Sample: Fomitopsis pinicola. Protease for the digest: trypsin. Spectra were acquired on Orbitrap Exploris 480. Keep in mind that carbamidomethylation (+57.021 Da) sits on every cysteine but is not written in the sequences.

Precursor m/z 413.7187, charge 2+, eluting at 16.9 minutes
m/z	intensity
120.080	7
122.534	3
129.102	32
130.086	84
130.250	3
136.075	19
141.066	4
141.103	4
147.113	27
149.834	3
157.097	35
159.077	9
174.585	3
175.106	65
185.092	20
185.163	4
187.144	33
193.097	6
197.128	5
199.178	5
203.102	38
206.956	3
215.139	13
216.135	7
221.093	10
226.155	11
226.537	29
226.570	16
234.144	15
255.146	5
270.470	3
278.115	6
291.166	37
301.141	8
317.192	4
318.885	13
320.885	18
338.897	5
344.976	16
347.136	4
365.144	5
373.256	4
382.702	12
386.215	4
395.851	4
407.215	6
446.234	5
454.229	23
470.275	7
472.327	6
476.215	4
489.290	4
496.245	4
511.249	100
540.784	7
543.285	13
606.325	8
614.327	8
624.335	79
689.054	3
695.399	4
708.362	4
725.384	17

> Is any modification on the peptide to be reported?
No.

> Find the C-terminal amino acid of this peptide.
K = lysine.

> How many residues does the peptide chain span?
Residues: 8.

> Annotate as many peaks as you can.
y1 147.11 | y2 234.14 | y3 291.17 | y4 454.23 | y5 511.25 | y6 624.34 | y7 725.38 | b2 203.10 | y1-H2O 129.10 | y1-NH3 130.09 | y2-H2O 216.14 | y6-H2O 606.33 | y7-NH3 708.36 | b2-H2O 185.09 | a2 175.11 | int(TI-CO) 187.14 | int(GY-CO) 193.10 | int(TI-H2O) 197.13 | int(TI) 215.14 | int(GY) 221.09 | int(GYG) 278.12 | int(GYGS) 365.14 | Imm-Y 136.08

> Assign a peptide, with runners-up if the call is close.
TTIGYGSK
Assignment confidence: 99%